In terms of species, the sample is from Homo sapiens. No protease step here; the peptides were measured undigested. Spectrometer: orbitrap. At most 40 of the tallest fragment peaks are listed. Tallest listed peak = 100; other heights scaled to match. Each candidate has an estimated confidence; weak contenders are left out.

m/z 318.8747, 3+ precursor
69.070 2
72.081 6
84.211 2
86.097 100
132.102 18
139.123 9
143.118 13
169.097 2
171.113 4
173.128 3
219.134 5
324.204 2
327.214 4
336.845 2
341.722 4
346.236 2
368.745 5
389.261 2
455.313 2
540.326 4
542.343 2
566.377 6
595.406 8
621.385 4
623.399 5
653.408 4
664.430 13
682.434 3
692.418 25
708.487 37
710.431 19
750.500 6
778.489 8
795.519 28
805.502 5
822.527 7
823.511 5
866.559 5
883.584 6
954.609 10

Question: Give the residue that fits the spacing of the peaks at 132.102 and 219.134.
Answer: The residue mass of serine (S) is 87.032, which matches the gap of 87.032.

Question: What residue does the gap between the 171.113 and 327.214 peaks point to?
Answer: The separation is 156.101, consistent with arginine (R) at residue mass 156.101.

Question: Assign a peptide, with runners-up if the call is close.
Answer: AVRKPAISL
Assignment confidence: 0.99
Could also be: nothing close

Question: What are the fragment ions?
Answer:
imm. V	72.081
imm. L/I	86.097
y(1)	132.102
a(2)	143.118
int(PA)	169.097
b(2)	171.113
y(2)	219.134
b(3)	327.214
b(7)²⁺	368.745
b(4)	455.313
a(6)	595.406
b(6)	623.399
a(8)	795.519
b(8)-H2O	805.502
b(8)	823.511
parent	954.609

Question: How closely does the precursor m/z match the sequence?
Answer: Theoretical m/z = 318.8747, thus error = +0.1 ppm.